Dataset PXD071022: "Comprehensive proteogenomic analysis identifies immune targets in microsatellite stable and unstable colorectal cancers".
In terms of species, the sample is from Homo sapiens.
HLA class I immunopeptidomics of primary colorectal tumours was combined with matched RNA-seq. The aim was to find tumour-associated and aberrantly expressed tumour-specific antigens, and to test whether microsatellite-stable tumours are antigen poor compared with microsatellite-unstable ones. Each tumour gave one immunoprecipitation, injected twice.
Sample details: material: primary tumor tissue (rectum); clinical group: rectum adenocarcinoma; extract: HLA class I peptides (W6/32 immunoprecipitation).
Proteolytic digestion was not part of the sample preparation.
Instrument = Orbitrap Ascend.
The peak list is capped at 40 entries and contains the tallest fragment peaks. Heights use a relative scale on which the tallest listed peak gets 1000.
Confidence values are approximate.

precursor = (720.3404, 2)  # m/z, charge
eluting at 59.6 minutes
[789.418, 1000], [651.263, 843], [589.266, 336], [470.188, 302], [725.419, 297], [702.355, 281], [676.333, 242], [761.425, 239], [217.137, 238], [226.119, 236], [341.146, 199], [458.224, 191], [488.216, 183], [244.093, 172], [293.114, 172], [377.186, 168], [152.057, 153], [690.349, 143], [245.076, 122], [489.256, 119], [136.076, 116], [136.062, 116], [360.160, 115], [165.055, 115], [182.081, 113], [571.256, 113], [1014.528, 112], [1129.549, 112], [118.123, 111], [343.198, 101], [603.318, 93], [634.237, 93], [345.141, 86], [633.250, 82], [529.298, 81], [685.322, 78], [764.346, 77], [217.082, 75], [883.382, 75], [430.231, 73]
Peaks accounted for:
y1	182.081
y5	651.263
y6	764.346
b4	430.231
b5	529.298
b6	676.333
b7	789.418
b9	1014.528
b10	1129.549
y2-H2O	293.114
y5-H2O	633.250
y5-NH3	634.237
b7-CH4SO	725.419
a7	761.425
int. DE-CO	217.082
int. PQ	226.119
int. QD	244.093
int. DE	245.076
int. PQD	341.146
int. DKV	343.198
int. PQDE	470.188
imm. Y	136.076
Shortlist:
* VSDKVM(ox)IPQDEY (0.99)
Mods: oxidation on M6 | Chemical formula: C62H98N14O23S | Calculated mass: 1438.6650 Da | Cleavages seen: 7 of 11 | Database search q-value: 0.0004 | Observed mass: 1438.666 Da